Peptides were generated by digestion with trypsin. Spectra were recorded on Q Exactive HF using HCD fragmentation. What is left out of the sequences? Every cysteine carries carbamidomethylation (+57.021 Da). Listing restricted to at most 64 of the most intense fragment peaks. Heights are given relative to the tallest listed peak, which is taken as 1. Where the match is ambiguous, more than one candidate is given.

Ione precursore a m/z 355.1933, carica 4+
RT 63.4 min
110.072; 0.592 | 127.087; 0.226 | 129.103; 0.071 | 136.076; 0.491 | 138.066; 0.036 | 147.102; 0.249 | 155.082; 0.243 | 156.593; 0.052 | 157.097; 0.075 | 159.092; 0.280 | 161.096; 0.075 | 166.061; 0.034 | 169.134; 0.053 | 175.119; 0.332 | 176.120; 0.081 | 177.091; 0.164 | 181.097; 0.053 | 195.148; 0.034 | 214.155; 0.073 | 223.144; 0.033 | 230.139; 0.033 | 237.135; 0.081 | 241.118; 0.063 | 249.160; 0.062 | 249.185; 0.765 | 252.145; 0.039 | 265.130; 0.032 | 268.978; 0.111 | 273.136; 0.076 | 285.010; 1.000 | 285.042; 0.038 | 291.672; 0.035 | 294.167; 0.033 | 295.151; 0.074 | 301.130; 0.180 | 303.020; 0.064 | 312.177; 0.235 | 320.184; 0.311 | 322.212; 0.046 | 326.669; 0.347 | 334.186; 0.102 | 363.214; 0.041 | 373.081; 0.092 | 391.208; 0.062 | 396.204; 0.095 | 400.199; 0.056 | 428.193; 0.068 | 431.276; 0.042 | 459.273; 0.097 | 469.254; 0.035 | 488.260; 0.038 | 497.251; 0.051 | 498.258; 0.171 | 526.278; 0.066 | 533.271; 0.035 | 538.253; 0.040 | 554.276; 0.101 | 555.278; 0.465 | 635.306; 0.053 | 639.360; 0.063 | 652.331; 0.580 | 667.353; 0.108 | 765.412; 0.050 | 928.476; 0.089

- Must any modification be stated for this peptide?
  No.

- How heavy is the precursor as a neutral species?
  Mass (neutral) 1416.744 Da, computed as (m/z − 1.00728) × 4.

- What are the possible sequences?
  VGPVHYLPGWHR
Probability: 0.99

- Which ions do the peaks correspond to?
  110.072 imm H; 127.087 internal-GP-CO; 129.103 a2; 136.076 imm Y; 155.082 internal-GP; 156.593 y2(2+); 157.097 b2; 159.092 imm W; 175.119 y1; 176.120 y1 M+1; 237.135 internal-VH; 241.118 y3-NH3(2+); 273.136 internal-HY-CO; 294.167 y2-H2O; 295.151 y2-NH3; 301.130 internal-HY; 312.177 y2; 326.669 y5(2+); 334.186 internal-PVH; 391.208 internal-GPVH; 400.199 internal-VHY; 497.251 internal-PVHY; 498.258 y3; 533.271 y8(2+); 538.253 y4-NH3; 555.278 y4; 635.306 y5-NH3; 652.331 y5; 765.412 y6; 928.476 y7

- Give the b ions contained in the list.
  b2.

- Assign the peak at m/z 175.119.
  m/z 175.119 is assigned as y1, that is, the last residue (R), charge 1+.

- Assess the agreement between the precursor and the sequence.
  The calculated m/z is 355.1926, so the error is +1.8 ppm.